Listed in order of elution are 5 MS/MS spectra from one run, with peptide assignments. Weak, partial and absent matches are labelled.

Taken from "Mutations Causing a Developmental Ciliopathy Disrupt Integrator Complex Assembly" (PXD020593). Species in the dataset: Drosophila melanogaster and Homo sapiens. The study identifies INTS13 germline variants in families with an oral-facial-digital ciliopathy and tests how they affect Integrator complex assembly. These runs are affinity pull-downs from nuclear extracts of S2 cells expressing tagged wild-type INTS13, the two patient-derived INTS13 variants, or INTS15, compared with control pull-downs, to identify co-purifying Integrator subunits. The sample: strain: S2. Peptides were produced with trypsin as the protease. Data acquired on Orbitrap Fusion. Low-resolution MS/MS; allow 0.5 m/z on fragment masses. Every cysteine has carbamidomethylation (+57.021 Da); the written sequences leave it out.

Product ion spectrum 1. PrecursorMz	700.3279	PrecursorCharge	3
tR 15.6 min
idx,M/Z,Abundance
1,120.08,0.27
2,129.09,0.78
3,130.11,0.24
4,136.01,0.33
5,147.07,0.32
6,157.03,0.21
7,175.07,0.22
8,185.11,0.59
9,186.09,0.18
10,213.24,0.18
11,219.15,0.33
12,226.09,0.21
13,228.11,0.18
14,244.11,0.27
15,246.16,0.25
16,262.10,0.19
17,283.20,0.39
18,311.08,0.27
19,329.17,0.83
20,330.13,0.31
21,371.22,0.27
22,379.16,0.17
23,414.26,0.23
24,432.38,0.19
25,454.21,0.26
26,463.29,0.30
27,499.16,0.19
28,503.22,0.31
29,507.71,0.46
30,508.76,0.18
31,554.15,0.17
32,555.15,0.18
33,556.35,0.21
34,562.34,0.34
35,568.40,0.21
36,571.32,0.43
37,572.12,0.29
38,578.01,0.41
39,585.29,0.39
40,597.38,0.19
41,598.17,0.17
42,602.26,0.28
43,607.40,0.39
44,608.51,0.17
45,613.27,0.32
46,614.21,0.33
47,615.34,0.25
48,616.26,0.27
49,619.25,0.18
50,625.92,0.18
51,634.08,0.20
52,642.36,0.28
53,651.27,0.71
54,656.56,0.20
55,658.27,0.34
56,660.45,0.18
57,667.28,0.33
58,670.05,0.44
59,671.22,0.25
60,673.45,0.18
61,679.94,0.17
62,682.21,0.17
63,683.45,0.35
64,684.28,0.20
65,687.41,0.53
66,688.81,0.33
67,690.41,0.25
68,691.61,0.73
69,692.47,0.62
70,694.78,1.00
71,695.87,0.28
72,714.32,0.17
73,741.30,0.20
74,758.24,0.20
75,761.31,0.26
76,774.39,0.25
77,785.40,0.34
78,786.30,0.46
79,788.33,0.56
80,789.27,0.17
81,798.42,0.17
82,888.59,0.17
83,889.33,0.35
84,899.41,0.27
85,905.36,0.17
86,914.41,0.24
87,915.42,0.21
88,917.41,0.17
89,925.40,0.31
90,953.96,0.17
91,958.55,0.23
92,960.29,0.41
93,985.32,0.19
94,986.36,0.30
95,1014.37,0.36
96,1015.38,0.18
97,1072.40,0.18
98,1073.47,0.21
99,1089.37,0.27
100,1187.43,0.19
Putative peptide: QGGGGGGGGVGVGGMPSGGGGGGVGNAK 90%
PTMs: none
Matched intensity: 19%
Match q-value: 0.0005
Protein match: Discs overgrown protein kinase (dco, O76324)
Precursor neutral mass: 2097.962 Da
Fragment matches: {"y_1": 147.07, "y_7": 602.26, "y_12": 917.41, "y_13": 1014.37, "y_17++": 679.94, "y_19++": 758.24, "y_20++": 786.30, "y_27++": 986.36, "b_6": 414.26, "b_9": 585.29, "b_11": 741.30, "y_1-H2O": 129.09, "y_8-NH3": 642.36, "y_12-H2O": 899.41, "b_3-NH3": 226.09, "b_7-NH3": 454.21, "b_19-H2O++": 683.45, "y_4-H2O or b_11++": 371.22, "y_13 isotope": 1015.38}

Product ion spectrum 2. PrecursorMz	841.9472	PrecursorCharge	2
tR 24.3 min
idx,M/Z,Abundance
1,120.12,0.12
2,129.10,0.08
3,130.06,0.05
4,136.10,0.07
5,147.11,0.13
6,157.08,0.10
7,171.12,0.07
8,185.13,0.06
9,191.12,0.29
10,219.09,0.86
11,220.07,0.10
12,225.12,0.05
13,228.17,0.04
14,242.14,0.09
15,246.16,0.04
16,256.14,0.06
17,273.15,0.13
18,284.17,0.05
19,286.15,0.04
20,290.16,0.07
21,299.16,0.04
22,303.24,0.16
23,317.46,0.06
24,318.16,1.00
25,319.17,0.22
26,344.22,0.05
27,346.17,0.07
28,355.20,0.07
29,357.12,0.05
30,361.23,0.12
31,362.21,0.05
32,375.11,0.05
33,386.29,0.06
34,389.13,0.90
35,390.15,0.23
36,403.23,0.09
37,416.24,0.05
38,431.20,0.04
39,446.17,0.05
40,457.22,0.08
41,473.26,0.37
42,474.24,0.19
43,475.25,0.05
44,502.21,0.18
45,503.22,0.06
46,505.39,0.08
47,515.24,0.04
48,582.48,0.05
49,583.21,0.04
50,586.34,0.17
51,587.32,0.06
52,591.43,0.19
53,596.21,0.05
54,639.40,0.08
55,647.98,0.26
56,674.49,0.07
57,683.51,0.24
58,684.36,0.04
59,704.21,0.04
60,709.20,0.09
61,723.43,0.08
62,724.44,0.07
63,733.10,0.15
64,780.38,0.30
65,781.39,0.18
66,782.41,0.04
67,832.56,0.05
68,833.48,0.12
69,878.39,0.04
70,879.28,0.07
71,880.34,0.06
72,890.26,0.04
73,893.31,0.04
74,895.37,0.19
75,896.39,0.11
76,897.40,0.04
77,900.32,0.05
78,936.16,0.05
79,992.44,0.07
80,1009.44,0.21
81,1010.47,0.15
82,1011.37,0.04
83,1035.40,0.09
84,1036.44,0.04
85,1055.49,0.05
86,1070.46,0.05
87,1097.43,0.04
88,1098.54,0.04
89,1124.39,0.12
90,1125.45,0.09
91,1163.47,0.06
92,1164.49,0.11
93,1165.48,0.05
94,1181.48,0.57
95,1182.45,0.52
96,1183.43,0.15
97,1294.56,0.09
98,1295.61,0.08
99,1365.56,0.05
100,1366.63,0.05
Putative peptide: none found
Precursor neutral mass: 1681.880 Da

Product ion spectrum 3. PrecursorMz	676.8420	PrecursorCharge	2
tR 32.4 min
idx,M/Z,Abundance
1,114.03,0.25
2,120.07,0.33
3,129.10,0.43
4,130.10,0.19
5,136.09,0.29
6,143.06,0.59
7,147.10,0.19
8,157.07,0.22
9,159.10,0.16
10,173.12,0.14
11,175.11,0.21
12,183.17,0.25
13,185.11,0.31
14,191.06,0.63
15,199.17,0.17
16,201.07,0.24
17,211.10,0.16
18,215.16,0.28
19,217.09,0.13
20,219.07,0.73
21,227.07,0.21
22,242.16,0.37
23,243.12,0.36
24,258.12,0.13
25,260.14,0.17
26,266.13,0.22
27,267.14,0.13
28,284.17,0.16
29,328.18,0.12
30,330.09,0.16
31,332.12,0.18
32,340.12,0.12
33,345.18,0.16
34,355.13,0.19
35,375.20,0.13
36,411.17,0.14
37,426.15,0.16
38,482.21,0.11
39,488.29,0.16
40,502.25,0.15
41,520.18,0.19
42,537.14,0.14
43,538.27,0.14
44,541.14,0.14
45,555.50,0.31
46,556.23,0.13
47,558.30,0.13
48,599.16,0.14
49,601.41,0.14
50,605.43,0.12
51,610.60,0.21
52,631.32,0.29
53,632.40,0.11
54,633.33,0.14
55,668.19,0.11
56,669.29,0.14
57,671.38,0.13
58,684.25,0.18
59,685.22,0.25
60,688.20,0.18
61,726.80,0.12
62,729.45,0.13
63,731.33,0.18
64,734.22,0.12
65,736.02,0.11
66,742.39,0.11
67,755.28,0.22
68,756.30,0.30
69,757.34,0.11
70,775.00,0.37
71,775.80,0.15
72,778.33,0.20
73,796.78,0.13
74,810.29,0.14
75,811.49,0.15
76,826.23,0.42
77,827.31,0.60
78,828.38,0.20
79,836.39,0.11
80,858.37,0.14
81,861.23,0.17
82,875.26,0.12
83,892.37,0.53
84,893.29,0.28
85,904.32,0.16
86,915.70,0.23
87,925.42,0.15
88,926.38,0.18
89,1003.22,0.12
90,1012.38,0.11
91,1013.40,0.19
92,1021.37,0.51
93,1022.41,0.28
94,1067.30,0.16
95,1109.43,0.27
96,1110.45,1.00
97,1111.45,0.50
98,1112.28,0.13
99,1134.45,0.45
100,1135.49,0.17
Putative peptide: SMLENFEEILK 99%
PTMs: none
Matched intensity: 29%
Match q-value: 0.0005
Protein match: Mediator of RNA polymerase II transcription subunit 22 (MED22, Q9V439)
Precursor neutral mass: 1351.669 Da
Fragment matches: {"y_1": 147.10, "y_2": 260.14, "y_4": 502.25, "y_5": 631.32, "y_6": 778.33, "y_7": 892.37, "y_8": 1021.37, "y_9": 1134.45, "b_2": 219.07, "b_3": 332.12, "y_1-H2O": 129.10, "y_2-H2O": 242.16, "y_3-H2O": 355.13, "b_2-H2O": 201.07, "a_2": 191.06, "imm F": 120.07, "y_5 isotope": 632.40, "y_7 isotope": 893.29, "y_8 isotope": 1022.41, "y_9 isotope": 1135.49}

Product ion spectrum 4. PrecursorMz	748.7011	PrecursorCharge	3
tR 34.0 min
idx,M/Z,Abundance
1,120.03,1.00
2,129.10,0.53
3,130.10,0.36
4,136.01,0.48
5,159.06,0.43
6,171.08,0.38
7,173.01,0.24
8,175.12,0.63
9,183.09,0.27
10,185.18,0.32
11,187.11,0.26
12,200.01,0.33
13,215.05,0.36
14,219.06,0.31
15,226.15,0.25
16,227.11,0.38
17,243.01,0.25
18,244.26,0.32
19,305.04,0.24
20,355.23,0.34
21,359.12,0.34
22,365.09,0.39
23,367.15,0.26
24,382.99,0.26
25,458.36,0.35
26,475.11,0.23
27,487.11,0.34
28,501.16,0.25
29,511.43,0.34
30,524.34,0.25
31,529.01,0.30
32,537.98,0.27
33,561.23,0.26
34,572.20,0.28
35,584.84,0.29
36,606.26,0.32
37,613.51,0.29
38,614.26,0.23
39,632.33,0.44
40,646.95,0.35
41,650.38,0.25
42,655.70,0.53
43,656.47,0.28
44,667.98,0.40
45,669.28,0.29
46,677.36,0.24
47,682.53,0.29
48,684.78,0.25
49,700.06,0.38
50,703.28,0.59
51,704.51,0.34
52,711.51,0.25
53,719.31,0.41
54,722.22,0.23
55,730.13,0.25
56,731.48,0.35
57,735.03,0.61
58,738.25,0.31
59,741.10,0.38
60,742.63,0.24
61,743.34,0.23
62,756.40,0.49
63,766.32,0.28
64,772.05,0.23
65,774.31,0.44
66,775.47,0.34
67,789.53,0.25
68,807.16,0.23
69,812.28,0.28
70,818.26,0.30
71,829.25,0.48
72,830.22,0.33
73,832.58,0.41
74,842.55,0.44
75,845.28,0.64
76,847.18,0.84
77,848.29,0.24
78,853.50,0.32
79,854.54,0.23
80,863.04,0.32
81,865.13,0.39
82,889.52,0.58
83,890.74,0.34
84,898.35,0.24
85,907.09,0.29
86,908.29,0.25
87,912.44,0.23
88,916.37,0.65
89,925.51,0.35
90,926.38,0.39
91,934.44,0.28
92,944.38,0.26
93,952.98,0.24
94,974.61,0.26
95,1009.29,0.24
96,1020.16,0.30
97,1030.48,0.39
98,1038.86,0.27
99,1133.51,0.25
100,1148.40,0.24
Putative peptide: EQDCSNIPLATVAAAAAAVESR 90%
PTMs: only the fixed ones
Matched intensity: 18%
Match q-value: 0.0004
Protein match: G/T mismatch-specific thymine DNA glycosylase (Tdg, Q9V4D8)
Precursor neutral mass: 2243.081 Da
Fragment matches: {"y_1": 175.12, "y_5": 561.23, "y_6": 632.33, "y_7": 703.28, "y_8": 774.31, "y_9": 845.28, "y_10": 916.37, "b_7": 847.18, "b_8": 944.38, "b_16++": 807.16, "b_17++": 842.55, "y_10-H2O": 898.35, "parent-H2O+++": 742.63, "b_7 isotope": 848.29}

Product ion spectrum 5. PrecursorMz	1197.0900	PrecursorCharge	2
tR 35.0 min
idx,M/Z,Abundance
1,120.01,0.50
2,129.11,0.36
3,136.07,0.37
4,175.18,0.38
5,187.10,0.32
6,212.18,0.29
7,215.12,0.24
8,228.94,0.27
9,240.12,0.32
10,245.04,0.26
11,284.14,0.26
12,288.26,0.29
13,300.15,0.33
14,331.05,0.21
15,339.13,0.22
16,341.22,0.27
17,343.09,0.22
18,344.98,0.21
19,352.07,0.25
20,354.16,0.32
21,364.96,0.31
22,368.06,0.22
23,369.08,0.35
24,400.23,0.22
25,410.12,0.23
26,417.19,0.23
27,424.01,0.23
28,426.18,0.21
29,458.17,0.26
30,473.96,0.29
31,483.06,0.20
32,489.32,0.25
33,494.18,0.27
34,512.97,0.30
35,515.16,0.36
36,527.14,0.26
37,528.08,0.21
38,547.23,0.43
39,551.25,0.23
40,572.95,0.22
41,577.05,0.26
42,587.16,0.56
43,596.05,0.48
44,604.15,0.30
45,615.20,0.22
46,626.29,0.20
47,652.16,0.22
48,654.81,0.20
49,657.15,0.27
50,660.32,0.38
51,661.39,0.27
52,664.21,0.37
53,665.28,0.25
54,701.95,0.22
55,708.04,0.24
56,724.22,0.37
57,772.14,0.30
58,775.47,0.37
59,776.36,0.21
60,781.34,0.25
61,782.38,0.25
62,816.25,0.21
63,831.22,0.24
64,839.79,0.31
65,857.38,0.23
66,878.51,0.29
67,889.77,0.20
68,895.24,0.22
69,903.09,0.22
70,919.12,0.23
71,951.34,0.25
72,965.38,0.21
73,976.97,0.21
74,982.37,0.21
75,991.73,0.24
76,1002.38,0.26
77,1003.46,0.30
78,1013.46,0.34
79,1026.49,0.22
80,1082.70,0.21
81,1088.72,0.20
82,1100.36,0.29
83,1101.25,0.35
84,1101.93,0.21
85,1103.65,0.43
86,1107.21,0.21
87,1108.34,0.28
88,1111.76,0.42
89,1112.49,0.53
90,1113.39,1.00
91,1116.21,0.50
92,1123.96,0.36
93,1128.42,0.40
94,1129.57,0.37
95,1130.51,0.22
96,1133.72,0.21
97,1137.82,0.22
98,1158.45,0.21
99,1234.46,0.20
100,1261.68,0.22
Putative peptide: DAIASGVFNDLGSGSNIDLCVIR 99%
PTMs: only the fixed ones
Matched intensity: 17%
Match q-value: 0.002
Protein match: Proteasome subunit beta (Prosbeta2, Q9VUJ1)
Precursor neutral mass: 2392.165 Da
Fragment matches: {"y_1": 175.18, "y_2": 288.26, "y_4": 547.23, "y_5": 660.32, "y_6": 775.47, "y_8": 1002.38, "b_2": 187.10, "b_3": 300.15, "b_5": 458.17, "b_6": 515.16, "b_11": 1103.65, "b_9-H2O": 857.38, "a_4": 343.09, "imm F": 120.01, "y_6 isotope": 776.36}